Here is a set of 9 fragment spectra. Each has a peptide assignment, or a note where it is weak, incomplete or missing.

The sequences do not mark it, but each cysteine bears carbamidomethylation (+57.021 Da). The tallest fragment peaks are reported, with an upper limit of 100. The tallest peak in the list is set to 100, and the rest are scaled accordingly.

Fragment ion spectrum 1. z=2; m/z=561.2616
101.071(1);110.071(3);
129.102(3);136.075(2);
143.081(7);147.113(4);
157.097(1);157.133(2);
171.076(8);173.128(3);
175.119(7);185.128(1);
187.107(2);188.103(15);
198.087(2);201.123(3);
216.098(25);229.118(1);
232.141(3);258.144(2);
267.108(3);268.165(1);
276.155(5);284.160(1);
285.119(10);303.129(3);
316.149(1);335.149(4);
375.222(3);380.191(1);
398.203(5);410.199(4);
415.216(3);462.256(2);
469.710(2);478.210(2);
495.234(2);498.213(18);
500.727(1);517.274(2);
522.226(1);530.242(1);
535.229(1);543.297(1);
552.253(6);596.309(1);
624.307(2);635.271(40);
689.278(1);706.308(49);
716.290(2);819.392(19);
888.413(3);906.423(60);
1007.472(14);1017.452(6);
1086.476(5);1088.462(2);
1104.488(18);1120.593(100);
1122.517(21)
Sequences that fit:
1. NTSLAHYCR, probability 99%
Error: +0.2 ppm
Interpreted peaks: 110.071 H immonium, 136.075 Y immonium, 157.133 LA-CO internal, 173.128 SL-CO internal, 175.119 y1, 185.128 LA internal, 188.103 a2, 198.087 b2-H2O, 201.123 SL internal, 216.098 b2, 285.119 b3-H2O, 303.129 b3, 335.149 y2, 398.203 b4-H2O, 410.199 y6^2, 495.234 y8-H2O^2, 498.213 y3, 552.253 precursor-H2O^2, 624.307 b6, 635.271 y4, 689.278 y5-NH3, 706.308 y5, 819.392 y6, 888.413 y7-H2O, 906.423 y7, 1007.472 y8

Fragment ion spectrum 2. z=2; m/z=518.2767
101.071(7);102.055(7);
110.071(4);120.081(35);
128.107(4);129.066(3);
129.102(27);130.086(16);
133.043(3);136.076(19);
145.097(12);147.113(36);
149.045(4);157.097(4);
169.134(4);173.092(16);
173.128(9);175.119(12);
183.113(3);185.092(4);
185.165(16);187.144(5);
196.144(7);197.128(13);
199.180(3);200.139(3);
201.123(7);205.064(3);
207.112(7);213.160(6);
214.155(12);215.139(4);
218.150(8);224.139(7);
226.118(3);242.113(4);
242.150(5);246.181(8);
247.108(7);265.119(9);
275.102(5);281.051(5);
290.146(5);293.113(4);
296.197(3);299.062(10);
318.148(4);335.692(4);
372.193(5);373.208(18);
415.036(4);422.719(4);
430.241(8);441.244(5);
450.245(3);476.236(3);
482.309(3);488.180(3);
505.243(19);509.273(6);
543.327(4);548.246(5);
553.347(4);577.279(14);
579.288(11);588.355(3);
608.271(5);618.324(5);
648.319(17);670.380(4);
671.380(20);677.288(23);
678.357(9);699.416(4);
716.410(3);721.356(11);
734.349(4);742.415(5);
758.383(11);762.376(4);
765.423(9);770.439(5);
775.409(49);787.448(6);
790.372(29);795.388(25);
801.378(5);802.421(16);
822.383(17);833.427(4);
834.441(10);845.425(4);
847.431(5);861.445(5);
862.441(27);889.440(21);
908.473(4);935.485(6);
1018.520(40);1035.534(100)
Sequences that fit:
1. [+42.0106]-ARYDEIVK, probability 30%
Interpreted peaks: 102.055 E immonium, 129.102 y1-H2O, 130.086 y1-NH3, 136.076 Y immonium, 147.113 y1, 246.181 y2, 509.273 precursor-H2O^2, 548.246 b4, 677.288 b5, 762.376 a6, 790.372 b6, 861.445 a7, 889.440 b7

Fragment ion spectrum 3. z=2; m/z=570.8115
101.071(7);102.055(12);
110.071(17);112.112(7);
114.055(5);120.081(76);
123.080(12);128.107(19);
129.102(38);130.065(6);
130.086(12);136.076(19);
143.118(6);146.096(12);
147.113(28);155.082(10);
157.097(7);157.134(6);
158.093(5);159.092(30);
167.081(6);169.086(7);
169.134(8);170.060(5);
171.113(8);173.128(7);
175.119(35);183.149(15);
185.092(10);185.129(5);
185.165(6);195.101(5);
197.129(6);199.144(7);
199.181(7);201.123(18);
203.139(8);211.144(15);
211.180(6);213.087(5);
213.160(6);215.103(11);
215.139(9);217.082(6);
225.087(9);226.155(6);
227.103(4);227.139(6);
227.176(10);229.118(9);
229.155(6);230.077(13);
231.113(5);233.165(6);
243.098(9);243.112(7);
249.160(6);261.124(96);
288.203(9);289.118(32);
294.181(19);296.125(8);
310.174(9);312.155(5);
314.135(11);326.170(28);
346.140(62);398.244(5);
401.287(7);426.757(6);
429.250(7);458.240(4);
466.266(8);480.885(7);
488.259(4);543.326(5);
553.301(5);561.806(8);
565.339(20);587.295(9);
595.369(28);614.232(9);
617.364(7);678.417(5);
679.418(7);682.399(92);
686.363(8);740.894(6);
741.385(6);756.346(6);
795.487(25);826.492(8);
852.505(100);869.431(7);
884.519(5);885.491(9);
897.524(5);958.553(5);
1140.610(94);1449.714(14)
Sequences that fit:
1. [+26.0157]-DFGLSGHILR, probability 85%
Error: -0.3 ppm
Interpreted peaks: 110.071 H immonium, 114.055 a1, 120.081 F immonium, 143.118 GL-CO internal, 158.093 y1-NH3, 171.113 GL internal, 173.128 LS-CO internal, 175.119 y1, 199.181 IL-CO internal, 201.123 LS internal, 227.176 IL internal, 261.124 a2, 288.203 y2, 289.118 b2, 346.140 b3, 398.244 y7^2, 401.287 y3, 426.757 y8^2, 561.806 precursor-H2O^2, 595.369 y5, 682.399 y6, 795.487 y7, 852.505 y8, 1140.610 precursor

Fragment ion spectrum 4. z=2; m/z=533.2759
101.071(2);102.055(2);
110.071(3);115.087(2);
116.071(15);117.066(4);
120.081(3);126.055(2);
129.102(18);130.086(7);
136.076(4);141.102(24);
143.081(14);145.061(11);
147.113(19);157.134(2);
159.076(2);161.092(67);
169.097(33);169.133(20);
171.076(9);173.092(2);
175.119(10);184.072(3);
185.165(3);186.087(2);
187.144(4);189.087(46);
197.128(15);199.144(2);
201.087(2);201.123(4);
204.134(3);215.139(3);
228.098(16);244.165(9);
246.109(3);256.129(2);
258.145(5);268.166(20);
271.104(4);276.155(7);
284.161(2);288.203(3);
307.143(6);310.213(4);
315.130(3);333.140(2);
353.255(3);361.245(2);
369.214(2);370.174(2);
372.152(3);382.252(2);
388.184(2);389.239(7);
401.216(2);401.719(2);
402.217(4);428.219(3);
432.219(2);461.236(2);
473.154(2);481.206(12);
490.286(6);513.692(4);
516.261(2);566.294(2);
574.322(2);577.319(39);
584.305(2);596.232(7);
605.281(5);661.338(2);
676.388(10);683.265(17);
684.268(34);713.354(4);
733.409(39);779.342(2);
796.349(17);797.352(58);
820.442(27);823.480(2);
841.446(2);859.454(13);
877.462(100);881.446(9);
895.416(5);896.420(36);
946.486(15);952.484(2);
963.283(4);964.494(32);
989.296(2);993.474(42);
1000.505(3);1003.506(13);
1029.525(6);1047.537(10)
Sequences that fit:
1. TSGSGVSTLEK, probability 99%
Error: +2.1 ppm
Interpreted peaks: 102.055 E immonium, 117.066 SG-CO internal, 129.102 y1-H2O, 130.086 y1-NH3, 145.061 SG internal, 147.113 y1, 161.092 a2, 171.076 b2-H2O, 187.144 TL-CO internal, 189.087 b2, 197.128 TL-H2O internal, 215.139 TL internal, 228.098 b3-H2O, 246.109 b3, 258.145 y2-H2O, 276.155 y2, 315.130 b4-H2O, 333.140 b4, 372.152 b5-H2O, 389.239 y3, 401.719 y8-H2O^2, 490.286 y4, 577.319 y5, 676.388 y6, 733.409 y7, 820.442 y8, 859.454 y9-H2O, 877.462 y9, 946.486 y10-H2O, 964.494 y10

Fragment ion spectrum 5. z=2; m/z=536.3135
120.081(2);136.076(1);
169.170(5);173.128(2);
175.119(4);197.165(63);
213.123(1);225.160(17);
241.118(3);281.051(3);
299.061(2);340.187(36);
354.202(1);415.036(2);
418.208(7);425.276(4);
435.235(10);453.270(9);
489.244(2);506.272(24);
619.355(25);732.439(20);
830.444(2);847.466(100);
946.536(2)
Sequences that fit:
1. [+26.0157]-VVDLLAPYR, probability 90%
Error: +0.0 ppm
Interpreted peaks: 136.076 Y immonium, 175.119 y1, 197.165 a2, 225.160 b2, 340.187 b3, 418.208 y3-NH3, 425.276 a4, 435.235 y3, 453.270 b4, 489.244 y4-NH3, 506.272 y4, 619.355 y5, 732.439 y6, 830.444 y7-NH3, 847.466 y7, 946.536 y8

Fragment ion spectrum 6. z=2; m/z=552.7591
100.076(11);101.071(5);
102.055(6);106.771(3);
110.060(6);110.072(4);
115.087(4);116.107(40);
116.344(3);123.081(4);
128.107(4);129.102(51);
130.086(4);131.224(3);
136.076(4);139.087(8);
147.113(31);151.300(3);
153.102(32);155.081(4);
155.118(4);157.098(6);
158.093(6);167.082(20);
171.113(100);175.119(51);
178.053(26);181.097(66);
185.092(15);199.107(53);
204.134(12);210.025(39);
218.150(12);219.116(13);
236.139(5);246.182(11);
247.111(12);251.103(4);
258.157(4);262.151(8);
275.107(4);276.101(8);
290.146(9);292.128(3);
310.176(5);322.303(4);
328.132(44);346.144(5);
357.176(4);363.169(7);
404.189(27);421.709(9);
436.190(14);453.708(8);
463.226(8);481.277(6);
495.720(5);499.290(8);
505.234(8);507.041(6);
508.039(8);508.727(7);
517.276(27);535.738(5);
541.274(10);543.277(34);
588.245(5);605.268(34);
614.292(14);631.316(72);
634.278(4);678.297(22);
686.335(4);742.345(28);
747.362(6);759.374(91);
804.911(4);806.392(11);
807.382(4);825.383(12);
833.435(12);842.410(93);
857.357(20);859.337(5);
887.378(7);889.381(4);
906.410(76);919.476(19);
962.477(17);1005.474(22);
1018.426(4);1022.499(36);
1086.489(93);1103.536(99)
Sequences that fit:
1. [+26.0157]-ATM[+15.9949]QNLNDR, probability 90%
Error: +0.6 ppm
Interpreted peaks: 101.071 Q immonium, 158.093 y1-NH3, 171.113 a2, 175.119 y1, 181.097 b2-H2O, 199.107 b2, 290.146 y2, 328.132 b3-H2O, 346.144 b3, 404.189 y3, 421.709 y7-CH4SO^2, 453.708 y7^2, 495.720 y8-NH3^2, 517.276 y4, 588.245 b5, 614.292 y5-NH3, 631.316 y5, 742.345 y6-NH3, 759.374 y6, 842.410 y7-CH4SO, 889.381 y7-NH3, 906.410 y7

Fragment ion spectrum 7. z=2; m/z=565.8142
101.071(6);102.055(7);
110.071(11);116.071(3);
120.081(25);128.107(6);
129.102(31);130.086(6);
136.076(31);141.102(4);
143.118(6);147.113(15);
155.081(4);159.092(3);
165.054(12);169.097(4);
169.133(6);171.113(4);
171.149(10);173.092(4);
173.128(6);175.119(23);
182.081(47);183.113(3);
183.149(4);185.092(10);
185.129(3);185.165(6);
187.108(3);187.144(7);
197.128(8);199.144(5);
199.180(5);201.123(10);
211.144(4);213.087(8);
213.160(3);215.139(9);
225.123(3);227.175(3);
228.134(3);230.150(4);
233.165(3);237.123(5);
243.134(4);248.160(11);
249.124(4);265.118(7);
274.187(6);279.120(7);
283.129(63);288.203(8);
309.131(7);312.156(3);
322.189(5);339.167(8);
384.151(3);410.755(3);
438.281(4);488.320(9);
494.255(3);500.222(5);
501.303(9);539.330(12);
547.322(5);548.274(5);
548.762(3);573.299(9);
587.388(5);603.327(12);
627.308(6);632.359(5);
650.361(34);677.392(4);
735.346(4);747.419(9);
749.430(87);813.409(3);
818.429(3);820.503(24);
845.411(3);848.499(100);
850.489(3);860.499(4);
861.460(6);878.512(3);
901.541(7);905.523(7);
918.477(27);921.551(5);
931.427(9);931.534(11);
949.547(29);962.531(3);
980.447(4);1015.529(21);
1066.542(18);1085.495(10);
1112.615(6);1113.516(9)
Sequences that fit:
1. APIRPDVVTY, probability 99%
Error: +0.6 ppm
Interpreted peaks: 136.076 Y immonium, 141.102 a2, 169.097 b2, 171.149 VV-CO internal, 173.128 VT-CO internal, 182.081 y1, 183.113 VT-H2O internal, 183.149 PI-CO internal, 185.092 PD-CO internal, 199.144 VV internal, 201.123 VT internal, 211.144 PI internal, 213.087 PD internal, 265.118 y2-H2O, 283.129 y2, 312.156 PDV internal, 438.281 b4, 650.361 b6, 749.430 b7, 820.503 a8, 848.499 b8, 921.551 a9, 931.534 b9-H2O, 949.547 b9, 962.531 y8

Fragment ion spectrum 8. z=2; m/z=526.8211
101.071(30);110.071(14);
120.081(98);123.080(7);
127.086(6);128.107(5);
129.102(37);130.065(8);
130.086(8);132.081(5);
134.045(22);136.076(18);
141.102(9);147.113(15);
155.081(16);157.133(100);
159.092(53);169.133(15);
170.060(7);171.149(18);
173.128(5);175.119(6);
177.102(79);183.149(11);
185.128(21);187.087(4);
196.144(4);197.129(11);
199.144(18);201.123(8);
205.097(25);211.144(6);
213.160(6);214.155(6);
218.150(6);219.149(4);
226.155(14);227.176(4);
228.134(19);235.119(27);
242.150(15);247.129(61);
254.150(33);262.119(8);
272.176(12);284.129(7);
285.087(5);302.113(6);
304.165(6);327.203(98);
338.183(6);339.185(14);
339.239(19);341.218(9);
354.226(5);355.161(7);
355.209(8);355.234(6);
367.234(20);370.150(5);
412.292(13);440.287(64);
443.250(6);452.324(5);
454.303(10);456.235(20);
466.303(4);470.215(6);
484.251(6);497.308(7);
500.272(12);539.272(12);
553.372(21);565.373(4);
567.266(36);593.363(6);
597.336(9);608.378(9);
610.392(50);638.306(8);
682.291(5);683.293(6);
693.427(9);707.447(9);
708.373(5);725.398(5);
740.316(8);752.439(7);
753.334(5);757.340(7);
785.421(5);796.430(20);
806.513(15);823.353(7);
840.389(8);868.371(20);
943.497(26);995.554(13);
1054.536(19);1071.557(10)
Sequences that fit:
1. VVQIIGPVLD, probability 99%
Error: -0.1 ppm
Interpreted peaks: 101.071 Q immonium, 134.045 y1, 171.149 a2, 199.144 b2, 247.129 y2, 254.150 GPV internal, 327.203 b3, 341.218 VQI internal, 355.234 QII internal, 367.234 IGPV internal, 412.292 a4, 440.287 b4, 443.250 y4, 454.303 VQII internal, 500.272 y5, 553.372 b5, 593.363 b6-NH3, 610.392 b6, 707.447 b7, 806.513 b8

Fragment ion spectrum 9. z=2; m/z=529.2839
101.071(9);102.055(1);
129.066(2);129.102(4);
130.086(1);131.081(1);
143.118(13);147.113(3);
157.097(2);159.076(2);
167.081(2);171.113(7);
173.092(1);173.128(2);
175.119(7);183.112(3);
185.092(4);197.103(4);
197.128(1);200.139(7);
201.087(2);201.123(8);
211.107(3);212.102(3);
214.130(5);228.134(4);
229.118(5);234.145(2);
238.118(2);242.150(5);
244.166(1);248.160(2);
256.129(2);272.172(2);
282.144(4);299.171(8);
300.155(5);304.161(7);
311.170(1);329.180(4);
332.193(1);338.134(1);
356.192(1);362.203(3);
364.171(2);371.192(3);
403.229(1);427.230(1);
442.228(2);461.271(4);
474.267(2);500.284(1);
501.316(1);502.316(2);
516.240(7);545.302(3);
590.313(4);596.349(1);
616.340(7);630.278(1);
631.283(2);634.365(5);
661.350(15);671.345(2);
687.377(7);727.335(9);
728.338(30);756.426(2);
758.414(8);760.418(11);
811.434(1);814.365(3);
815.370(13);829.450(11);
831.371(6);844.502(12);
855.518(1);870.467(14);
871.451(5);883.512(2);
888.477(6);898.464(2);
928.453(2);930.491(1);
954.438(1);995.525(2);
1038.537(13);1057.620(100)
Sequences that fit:
1. [+26.0157]-TTAAAAAAAANK, probability 85%
Error: -3.0 ppm
Interpreted peaks: 129.102 y1-H2O, 130.086 y1-NH3, 147.113 y1, 201.123 a2, 211.107 b2-H2O, 229.118 b2, 282.144 b3-H2O, 300.155 b3, 332.193 y3, 371.192 b4, 403.229 y4, 442.228 b5, 474.267 y5, 545.302 y6, 616.340 y7, 687.377 y8, 758.414 y9, 829.450 y10, 930.491 y11

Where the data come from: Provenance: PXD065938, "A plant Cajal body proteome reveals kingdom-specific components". Sample source (organism): Nicotiana benthamiana. Protease for the digest: trypsin. Charge deconvolution was applied to those fragments whose charge was readable.